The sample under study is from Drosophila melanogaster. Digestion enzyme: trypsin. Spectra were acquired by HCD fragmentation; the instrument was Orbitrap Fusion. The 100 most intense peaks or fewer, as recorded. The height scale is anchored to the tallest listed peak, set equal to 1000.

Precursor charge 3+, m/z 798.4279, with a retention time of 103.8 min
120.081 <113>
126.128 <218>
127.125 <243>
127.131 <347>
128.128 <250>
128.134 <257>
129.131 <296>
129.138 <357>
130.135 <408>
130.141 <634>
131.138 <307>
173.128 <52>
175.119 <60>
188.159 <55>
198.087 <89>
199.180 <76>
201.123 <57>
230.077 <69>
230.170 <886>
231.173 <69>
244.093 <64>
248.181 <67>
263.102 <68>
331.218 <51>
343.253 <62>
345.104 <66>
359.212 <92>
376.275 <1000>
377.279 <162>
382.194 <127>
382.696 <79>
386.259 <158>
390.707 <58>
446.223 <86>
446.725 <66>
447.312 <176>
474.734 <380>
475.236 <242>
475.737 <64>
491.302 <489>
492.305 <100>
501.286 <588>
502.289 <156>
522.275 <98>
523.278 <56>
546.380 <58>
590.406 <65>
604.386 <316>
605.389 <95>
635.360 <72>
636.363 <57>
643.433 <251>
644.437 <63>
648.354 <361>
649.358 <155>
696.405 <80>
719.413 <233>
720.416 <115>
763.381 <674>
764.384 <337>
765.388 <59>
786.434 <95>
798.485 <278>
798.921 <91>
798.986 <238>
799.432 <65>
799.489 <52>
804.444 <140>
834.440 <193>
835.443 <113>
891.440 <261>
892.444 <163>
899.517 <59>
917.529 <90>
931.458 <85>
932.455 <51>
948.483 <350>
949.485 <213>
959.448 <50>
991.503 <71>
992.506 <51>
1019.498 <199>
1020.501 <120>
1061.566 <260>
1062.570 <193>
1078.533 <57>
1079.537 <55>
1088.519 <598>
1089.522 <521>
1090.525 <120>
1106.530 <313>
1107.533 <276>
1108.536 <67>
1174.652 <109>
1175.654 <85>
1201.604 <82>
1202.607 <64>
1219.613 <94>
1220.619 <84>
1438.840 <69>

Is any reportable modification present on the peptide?
Yes. What should be reported: a TMT 6/10/11-plex tag on the N-terminus and a TMT 6/10/11-plex tag on K18.

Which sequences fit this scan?
(tmt)-GVDFDQGASIIINDDIDK(tmt), confident, 99%

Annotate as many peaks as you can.
376.275 y1, 230.170 whole tag, 763.381 b5, 130.141 reporter ion, 1088.519 b9-H2O, 501.286 b3, 1089.522 b9-H2O M+1, 491.302 y2, 130.135 reporter ion, 648.354 b4, 129.138 reporter ion, 948.483 y6, 127.131 reporter ion, 764.384 b5 M+1, 604.386 y3, 1106.530 b9, 131.138 reporter ion, 129.131 reporter ion, 1107.533 b9 M+1, 891.440 b6, 1061.566 y7, 128.134 reporter ion, 128.128 reporter ion, 127.125 reporter ion, 719.413 y4, 126.128 reporter ion, 949.485 y6 M+1, 1019.498 b8, 834.440 y5, 1062.570 y7 M+1, 892.444 b6 M+1, 377.279 y1 M+1, 386.259 b2, 502.289 b3 M+1, 649.358 b4 M+1, 1020.501 b8 M+1, 1090.525 b9-H2O M+2, 720.416 y4 M+1, 835.443 y5 M+1, 120.081 imm. F, 1174.652 y8, 492.305 y2 M+1, 605.389 y3 M+1, 1219.613 b10, 1175.654 y8 M+1, 931.458 y6-NH3, 1220.619 b10 M+1, 1201.604 b10-H2O, 635.360 y9-H2O²⁺, 991.503 a8, 230.077 ND internal, 231.173 whole tag M+1, 263.102 DF internal, 1108.536 b9 M+2, 345.104 NDD internal, 1202.607 b10-H2O M+1, 244.093 DQ internal, 765.388 b5 M+2, 201.123 SI internal, 1078.533 a9, 1079.537 a9 M+1, 173.128 SI-CO internal, 932.455 y6-NH3 M+1, 992.506 a8 M+1